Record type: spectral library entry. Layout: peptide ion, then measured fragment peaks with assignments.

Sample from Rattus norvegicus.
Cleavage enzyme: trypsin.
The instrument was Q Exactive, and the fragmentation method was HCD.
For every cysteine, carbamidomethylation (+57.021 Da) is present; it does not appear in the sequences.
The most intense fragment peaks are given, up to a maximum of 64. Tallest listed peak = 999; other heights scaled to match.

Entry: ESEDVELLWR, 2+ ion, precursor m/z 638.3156
"147.1131","190"
"153.0667","61"
"155.0817","81"
"157.1342","75"
"158.0926","67" <y(1)-17>
"159.0920","99" <W immonium>
"161.6292","46"
"171.0772","161"
"171.1503","54"
"173.1291","101"
"175.1188","406" <y(1)>
"181.0612","125"
"187.1078","88"
"189.0878","190" <a(2)>
"197.1290","52"
"199.0719","364" <b(2)-18>
"199.1080","66"
"199.1812","57" <internal LL-28>
"201.1244","96" <internal VE-28>
"205.0983","45"
"207.1090","48"
"211.1445","68"
"213.0869","46"
"215.1388","66"
"217.0830","132" <b(2)>
"227.0669","97" <internal ED-18>
"227.1759","79" <internal LL>
"229.1180","66" <internal VE>
"244.1655","47"
"245.0773","185" <internal ED>
"260.1987","57"
"288.2046","52"
"300.1691","58" <internal LW>
"300.7781","74"
"300.8192","170"
"303.1781","97"
"310.1046","139"
"328.1141","122" <b(3)-18>
"332.1089","71" <internal SED>
"344.1744","75" <y(2)-17>
"348.4539","47"
"361.1988","380" <y(2)>
"402.2442","157"
"403.1925","45"
"425.1310","66"
"443.1408","333" <b(4)-18>
"474.2838","373" <y(3)>
"496.2015","52"
"496.6387","62"
"501.3156","149"
"502.3109","61"
"514.2155","65"
"541.2990","91"
"542.2090","148" <b(5)-18>
"587.3686","422" <y(4)>
"614.4061","65"
"648.3486","55"
"671.2501","59" <b(6)-18>
"716.4088","999" <y(5)>
"717.6685","49"
"815.4828","289" <y(6)>
"930.5087","391" <y(7)>
"1059.5411","190" <y(8)>
"1146.5852","80" <y(9)>
ID confidence: 99%

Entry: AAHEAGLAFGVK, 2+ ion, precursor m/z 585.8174
"141.1021","123"
"143.1181","134"
"147.1128","999" <y(1)>
"155.0811","206"
"157.0761","150"
"169.0965","128"
"173.1288","602"
"175.1191","509"
"185.1650","223"
"199.1796","125"
"201.1234","206"
"205.1088","124"
"209.1061","154"
"212.5660","289"
"213.0866","305"
"226.1187","238"
"239.1145","143"
"242.1506","127" <internal AGL>
"243.1125","173"
"246.1799","208" <y(2)>
"247.1072","307"
"249.1243","260"
"258.1448","265"
"260.1974","292"
"261.1558","320"
"262.1296","265" <b(3)-18>
"265.1183","331"
"267.1087","421"
"280.1403","568" <b(3)>
"300.7834","144"
"300.8161","191"
"303.2015","255" <y(3)>
"320.1372","123"
"326.1702","189"
"357.1411","182"
"360.2249","148"
"368.1401","129"
"397.2135","139"
"403.1614","179"
"409.1811","246" <b(4)>
"450.2691","226" <y(4)>
"456.7067","140"
"492.2142","148"
"514.7804","270" <y(10)^2>
"515.2710","158"
"521.3099","156" <y(5)>
"568.3036","158"
"572.2986","177"
"650.3285","201" <b(7)>
"654.2986","146"
"685.3863","159"
"691.4134","280" <y(7)>
"706.3255","304"
"721.3522","199" <b(8)>
"728.0999","123"
"749.3714","167"
"762.4542","585" <y(8)>
"763.4440","222"
"765.3333","175"
"783.3729","141"
"862.4097","359"
"877.4194","185"
"891.4928","677" <y(9)>
"925.4439","177" <b(10)>
ID confidence: 99%

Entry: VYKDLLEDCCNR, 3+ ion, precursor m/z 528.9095
"147.1125","216"
"158.0926","66" <y(1)-17>
"159.0764","65"
"175.1191","424" <y(1)>
"185.1658","156"
"197.1658","66"
"201.1244","161" <internal DL-28>
"207.1144","65"
"212.7112","75"
"213.1605","102"
"226.1192","79"
"228.1347","68"
"229.1194","143" <internal DL>
"235.1443","440" <a(2)>
"243.1346","64" <internal LE>
"244.1301","142" <internal KD>
"256.2014","227"
"263.1403","104" <b(2)>
"272.1336","87" <y(2)-17>
"284.1982","124"
"289.1618","253" <y(2)>
"292.1671","164" <internal YK>
"300.7922","84"
"312.1301","86"
"313.1342","92"
"329.1576","136"
"330.1603","201"
"330.2098","94"
"342.2047","65" <internal DLL>
"352.7218","82"
"357.2152","160" <internal KDL>
"385.2115","78"
"387.0991","75"
"407.1924","149" <internal YKD>
"415.2542","93"
"432.1685","124" <y(3)-17>
"442.2409","70"
"442.3030","91"
"443.2437","338"
"449.1934","519" <y(3)>
"470.2984","90" <internal KDLL>
"506.2635","164" <b(4)>
"520.2791","130" <internal YKDL>
"548.2686","64"
"591.3486","84" <a(5)>
"592.2007","104" <y(4)-17>
"599.3444","72"
"605.3705","113"
"609.2227","832" <y(4)>
"619.3396","290" <b(5)>
"633.3496","75"
"661.8033","102" <y(10)^2>
"684.3642","70"
"714.3758","88"
"715.3920","68" <b(6)-17>
"724.2480","999" <y(5)>
"732.4315","98" <b(6)>
"773.4134","249"
"835.2796","336" <y(6)-18>
"853.2923","774" <y(6)>
"966.3727","186" <y(7)>
"1079.4662","140" <y(8)>
"1176.4700","107" <y(9)-18>
"1194.4883","331" <y(9)>
ID confidence: 99%